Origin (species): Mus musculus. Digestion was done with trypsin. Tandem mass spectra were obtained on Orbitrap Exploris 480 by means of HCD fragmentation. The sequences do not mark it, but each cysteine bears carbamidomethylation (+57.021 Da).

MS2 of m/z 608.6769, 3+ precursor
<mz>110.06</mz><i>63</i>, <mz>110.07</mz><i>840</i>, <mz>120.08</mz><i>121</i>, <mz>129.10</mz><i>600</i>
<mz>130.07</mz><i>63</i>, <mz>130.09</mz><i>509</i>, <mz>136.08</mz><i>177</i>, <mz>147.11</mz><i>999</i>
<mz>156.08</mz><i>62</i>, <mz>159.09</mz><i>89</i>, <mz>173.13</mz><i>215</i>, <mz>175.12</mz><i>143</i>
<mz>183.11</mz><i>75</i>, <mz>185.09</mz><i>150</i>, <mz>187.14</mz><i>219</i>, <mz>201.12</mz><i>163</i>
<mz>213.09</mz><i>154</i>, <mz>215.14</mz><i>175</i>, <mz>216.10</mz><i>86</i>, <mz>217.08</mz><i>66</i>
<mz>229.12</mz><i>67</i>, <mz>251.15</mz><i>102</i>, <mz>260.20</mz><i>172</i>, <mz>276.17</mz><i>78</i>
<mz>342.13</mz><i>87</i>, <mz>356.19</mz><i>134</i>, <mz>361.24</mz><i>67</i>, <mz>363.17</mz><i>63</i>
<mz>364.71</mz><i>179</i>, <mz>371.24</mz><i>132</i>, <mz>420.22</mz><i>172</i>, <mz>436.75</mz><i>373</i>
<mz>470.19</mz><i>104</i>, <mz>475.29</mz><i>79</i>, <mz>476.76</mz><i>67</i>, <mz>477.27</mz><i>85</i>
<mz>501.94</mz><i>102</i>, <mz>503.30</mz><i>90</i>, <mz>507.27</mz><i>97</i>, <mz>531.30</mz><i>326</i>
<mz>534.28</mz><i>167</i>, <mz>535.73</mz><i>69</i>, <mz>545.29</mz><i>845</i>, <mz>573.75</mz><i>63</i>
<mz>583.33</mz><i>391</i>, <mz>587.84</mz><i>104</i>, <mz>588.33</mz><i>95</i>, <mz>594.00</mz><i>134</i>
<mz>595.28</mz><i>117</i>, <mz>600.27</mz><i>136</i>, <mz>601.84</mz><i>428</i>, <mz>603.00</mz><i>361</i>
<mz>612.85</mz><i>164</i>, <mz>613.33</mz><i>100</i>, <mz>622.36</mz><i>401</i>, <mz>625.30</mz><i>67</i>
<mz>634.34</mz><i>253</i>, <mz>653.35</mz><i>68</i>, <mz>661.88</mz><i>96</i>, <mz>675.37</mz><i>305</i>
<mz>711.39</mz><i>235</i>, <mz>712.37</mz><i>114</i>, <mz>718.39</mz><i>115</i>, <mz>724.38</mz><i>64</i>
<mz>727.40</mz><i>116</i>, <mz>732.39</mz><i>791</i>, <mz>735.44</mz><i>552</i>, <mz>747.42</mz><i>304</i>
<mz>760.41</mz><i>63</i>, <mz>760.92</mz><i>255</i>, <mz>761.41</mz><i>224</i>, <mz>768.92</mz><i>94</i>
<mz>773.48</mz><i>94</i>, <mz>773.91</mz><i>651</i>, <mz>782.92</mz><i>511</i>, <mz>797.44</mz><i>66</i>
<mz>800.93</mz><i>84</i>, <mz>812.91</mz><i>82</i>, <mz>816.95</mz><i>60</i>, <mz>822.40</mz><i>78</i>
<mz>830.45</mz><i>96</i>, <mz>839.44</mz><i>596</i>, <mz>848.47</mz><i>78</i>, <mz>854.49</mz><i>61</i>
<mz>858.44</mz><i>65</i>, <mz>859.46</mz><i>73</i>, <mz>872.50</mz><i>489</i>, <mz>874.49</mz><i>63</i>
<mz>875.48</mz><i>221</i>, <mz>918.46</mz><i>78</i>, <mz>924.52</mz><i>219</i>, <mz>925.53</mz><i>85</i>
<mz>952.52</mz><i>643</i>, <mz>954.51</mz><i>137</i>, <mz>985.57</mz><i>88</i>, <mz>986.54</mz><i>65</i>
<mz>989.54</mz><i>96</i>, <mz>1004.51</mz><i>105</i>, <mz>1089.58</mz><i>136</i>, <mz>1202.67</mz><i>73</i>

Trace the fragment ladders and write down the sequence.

The neutral mass calculated from the precursor m/z 608.6769 and charge 3+ is 1823.009 Da.

y ladder (C-terminus first), start = water + proton (19.018):
y1 147.11: +128.09 = K
y2 260.20: +113.09 = L/I
y3 361.24: +101.04 = T
y4 475.29: +114.05 = N
y5 622.36: +147.07 = F
y6 735.44: +113.08 = L/I
y7 872.50: +137.06 = H
y8 985.57: +113.07 = L/I
Last y -> MH+ (whole peptide): 838.45 = a stretch that the mass alone does not identify

Reading the b ions from the N-terminus, with a proton (1.007) as the start:
b2 215.14: +214.13 = a mass that would fit L/I + T
b3 371.24: +156.10 = R
b5 583.33: +212.09 = a mass that would fit D + P
b6 711.39: +128.06 = Q
b7 839.44: +128.05 = Q
b8 952.52: +113.08 = L/I
b9 1089.58: +137.06 = H
b10 1202.67: +113.09 = L/I

Putting the steps together: [214.13 Da]R[212.09 Da]QQLHLFNTLK. This is not a full sequence. L stands for leucine or isoleucine, which have the same mass.

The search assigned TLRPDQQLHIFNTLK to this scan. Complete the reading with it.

214.13: TL, 214.132 by calculation
212.09: PD, 212.080 by calculation
Whole peptide: calculated 1823.005 Da, measured 1823.009.

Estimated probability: 0.99
Peak assignments: 110.07 Imm-H, 120.08 Imm-F, 129.10 y1-H2O, 130.09 y1-NH3, 147.11 y1, 185.09 int(PD-CO), 187.14 a2, 213.09 int(PD), 215.14 b2, 216.10 int(NT), 251.15 int(LH), 260.20 y2, 356.19 b6++, 361.24 y3, 371.24 b3, 420.22 b7++, 436.75 y7++, 475.29 y4, 476.76 b8++, 545.29 b9++, 583.33 b5, 601.84 b10++, 603.00 parent-NH3+++, 612.85 y10-NH3++, 622.36 y5, 675.37 b11++, 711.39 b6, 718.39 y12-H2O++, 727.40 y12++, 732.39 b12++, 735.44 y6, 773.91 b13-H2O++, 782.92 b13++, 822.40 b7-NH3, 830.45 b14-H2O++, 839.44 b7, 854.49 y7-H2O, 872.50 y7, 924.52 a8, 952.52 b8, 985.57 y8, 1089.58 b9, 1202.67 b10